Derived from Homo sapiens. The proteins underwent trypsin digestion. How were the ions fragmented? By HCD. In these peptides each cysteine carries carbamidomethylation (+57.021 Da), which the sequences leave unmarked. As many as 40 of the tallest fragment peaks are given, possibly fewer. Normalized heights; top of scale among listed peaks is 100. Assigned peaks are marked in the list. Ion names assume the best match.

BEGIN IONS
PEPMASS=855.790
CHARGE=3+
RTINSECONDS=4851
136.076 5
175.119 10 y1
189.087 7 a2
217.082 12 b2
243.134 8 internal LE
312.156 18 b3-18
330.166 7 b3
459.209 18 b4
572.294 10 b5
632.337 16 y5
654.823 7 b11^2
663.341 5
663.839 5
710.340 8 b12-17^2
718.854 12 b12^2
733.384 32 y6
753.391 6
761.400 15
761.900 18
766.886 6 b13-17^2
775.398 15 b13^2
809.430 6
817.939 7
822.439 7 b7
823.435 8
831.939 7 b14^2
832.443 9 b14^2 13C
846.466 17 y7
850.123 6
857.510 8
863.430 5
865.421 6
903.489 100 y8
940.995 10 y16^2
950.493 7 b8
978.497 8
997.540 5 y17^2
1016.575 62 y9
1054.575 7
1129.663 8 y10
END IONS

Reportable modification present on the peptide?
No modification to report.

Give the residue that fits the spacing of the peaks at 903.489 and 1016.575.
The match is leucine or isoleucine (L/I): gap 113.086, residue mass 113.084.

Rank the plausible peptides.
DTLELLHQKDDQILGLTSQLER
Posterior probability: 0.99

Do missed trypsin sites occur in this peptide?
1, after K9.

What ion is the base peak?
The ion y8 accounts for m/z 903.489: the last 8 residues (GLTSQLER), charge 1+.

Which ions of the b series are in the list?
b2, b3, b4, b5, b7, b8, b11, b12, b13 and b14.

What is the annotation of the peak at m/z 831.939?
m/z 831.939 = b14^2; the first 14 residues (DTLELLHQKDDQIL), charge 2+.